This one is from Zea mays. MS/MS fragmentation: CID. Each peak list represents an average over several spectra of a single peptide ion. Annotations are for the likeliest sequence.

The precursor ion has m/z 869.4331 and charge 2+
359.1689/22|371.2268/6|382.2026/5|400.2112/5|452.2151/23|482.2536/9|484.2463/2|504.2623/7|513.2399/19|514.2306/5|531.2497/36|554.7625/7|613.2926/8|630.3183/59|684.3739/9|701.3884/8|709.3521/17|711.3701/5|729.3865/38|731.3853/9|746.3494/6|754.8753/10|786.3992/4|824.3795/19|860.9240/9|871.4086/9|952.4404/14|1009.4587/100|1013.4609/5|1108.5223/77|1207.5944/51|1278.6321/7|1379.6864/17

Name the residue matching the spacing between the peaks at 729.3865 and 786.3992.
They sit 57.0127 apart, and that matches glycine (G) (residue mass 57.0215).

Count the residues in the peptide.
16 residues in total.

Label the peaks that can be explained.
- 452.2151: y3
- 709.3521: y6
- 824.3795: y7
- 952.4404: y8
- 1009.4587: y9
- 1108.5223: y10
- 554.7625: y10++
- 1207.5944: y11
- 1278.6321: y12
- 1379.6864: y13
- 359.1689: b3
- 531.2497: b5
- 630.3183: b6
- 729.3865: b7
- 786.3992: b8
- 513.2399: b5-H2O
- 514.2306: b5-NH3
- 613.2926: b6-NH3
- 711.3701: b7-H2O
- 701.3884: a7
- 860.9240: precursor-NH3++
- 371.2268: TAVV internal
- 400.2112: QTAV internal

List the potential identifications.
{"VMQTAVVGQDGSLNYR": "99%"}

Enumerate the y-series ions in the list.
y3, y6, y7, y8, y9, y10, y11, y12 and y13.

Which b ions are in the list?
b3, b5, b6, b7 and b8.

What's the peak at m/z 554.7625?
Ion y10++ is the peak at m/z 554.7625: the last 10 residues (VGQDGSLNYR), charge 2+.